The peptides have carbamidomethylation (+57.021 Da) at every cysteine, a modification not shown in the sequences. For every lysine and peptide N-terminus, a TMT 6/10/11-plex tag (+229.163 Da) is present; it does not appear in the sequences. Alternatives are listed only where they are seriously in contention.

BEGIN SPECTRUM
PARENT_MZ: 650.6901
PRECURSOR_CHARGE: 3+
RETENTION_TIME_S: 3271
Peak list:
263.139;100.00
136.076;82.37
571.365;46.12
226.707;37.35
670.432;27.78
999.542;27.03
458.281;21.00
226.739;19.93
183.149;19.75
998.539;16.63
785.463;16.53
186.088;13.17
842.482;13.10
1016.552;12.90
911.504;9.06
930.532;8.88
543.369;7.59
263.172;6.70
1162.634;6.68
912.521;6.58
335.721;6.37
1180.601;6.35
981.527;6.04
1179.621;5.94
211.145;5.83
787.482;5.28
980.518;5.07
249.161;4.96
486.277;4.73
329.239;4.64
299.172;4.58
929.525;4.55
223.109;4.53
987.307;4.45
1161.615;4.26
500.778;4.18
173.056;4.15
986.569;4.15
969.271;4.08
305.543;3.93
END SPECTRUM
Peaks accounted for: y2 = 263.139, b1 = 329.239, b2 = 458.281, b3 = 571.365, b4 = 670.432, b5 = 785.463, b6 = 842.482, b7 = 929.525, b8 = 1016.552, b9 = 1179.621, b7-H2O = 911.504, b8-H2O = 998.539, b9-H2O = 1161.615, a3 = 543.369, internal-DG = 173.056, internal-PL-CO = 183.149, internal-GQ = 186.088, internal-PL = 211.145, internal-LGQ = 299.172, immonium Y = 136.076, b7-H2O iso1 = 912.521
Call: VELVDGSSYLGQPLPF
Certainty: very strong
Mods: only the fixed ones | Chemical formula: C88[13C]4H141N18[15N]O27 | Monoisotopic mass: 1949.0349 Da | Error: +7.0 ppm | Explained intensity: 71% | Bonds covered: 10 of 15 | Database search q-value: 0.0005 | Precursor neutral mass: 1949.048 Da

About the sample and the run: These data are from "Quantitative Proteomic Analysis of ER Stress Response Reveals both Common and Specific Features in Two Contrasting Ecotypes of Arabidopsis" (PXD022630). The sample originates from Arabidopsis thaliana. The sample: material: whole seedlings. Digestion of the proteins employed trypsin. Setup: Q Exactive, HCD.